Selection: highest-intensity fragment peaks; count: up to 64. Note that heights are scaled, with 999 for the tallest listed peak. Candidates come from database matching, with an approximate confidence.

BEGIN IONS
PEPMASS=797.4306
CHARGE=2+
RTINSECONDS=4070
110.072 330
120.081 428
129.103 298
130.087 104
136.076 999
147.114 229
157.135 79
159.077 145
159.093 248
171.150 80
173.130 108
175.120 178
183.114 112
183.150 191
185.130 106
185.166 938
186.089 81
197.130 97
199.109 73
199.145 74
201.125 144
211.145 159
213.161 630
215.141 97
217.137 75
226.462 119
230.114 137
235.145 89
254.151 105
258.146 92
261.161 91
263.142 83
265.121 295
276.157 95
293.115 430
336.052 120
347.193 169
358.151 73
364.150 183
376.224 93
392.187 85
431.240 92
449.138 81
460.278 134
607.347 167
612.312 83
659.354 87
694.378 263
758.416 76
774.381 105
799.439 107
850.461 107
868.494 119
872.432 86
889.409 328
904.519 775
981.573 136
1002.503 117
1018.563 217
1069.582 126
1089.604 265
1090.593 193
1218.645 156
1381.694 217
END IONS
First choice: LVYEANPLSFLAEK 99%
Modified residues: none | Calculated monoisotopic mass: 1592.8450 Da | Mass error: +1.0 ppm | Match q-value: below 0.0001 | Residues whose order the peaks leave open: L1-V2, P7-L8
Explained peaks: 120.08 Imm-F, 129.10 y1-H2O, 130.09 y1-NH3, 136.08 Imm-Y, 147.11 y1, 157.14 internal LA-CO, 173.13 internal LS-CO, 183.11 internal LS-H2O, 183.15 internal PL-CO, 185.13 internal LA, 185.17 a2, 186.09 internal AN, 201.13 internal LS, 211.15 internal PL, 213.16 b2, 235.15 internal VY-CO, 258.15 y2-H2O, 261.16 internal FL, 263.14 internal VY, 265.12 internal YE-CO, 276.16 y2, 293.12 internal YE, 347.19 y3, 364.15 internal YEA, 376.22 b3, 392.19 internal VYE, 460.28 y4, 607.35 y5, 694.38 y6, 904.52 y8, 1018.56 y9, 1089.60 y10, 1218.65 y11, 1381.69 y12

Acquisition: Protein cleavage by trypsin. Fragmentation mode: HCD.